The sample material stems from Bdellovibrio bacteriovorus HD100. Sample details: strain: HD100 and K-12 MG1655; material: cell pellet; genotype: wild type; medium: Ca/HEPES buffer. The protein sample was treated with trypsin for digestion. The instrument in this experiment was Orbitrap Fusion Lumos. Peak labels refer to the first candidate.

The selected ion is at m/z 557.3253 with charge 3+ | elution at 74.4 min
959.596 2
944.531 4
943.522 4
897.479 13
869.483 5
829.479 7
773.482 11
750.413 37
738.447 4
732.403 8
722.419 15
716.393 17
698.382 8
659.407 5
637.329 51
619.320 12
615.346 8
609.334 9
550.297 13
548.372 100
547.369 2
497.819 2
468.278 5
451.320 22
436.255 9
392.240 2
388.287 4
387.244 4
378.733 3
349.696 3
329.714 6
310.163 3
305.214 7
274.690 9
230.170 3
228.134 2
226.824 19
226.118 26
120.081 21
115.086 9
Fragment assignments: 451.320 = y1 +K[+304.2071], 548.372 = y2 +P, 274.690 = y2++, 773.482 = y4 +PQ, 387.244 = y4++, 436.255 = b1 +[+304.2071]-M, 550.297 = b2 +N, 637.329 = b3 +S, 750.413 = b4 +L, 897.479 = b5 +F, 659.407 = y3-NH3, 378.733 = y4-NH3++, 619.320 = b3-H2O, 732.403 = b4-H2O, 609.334 = a3, 722.419 = a4, 869.483 = a5, 226.118 = int(PQ), 120.081 = imm(F), 305.214 = cleaved tag
Top hit: [+304.2071]-MNSLFPQPK[+304.2071]
Confidence: 99%
Chemical formula: C64[13C]14H126N14[15N]4O19S
Monoisotopic mass: 1668.9518 Da
Precursor mass error: +1.3 ppm
Matched intensity: 77%
Cleavages seen: 7 of 8
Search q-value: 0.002
Protein match: Fibronectin type-III domain-containing protein (Bd3610, Q6MHD9)
Protein positions: 42-50
Species: Bdellovibrio bacteriovorus
Observed mass: 1668.954 Da
Order not fixed by the main ion series: P6-Q7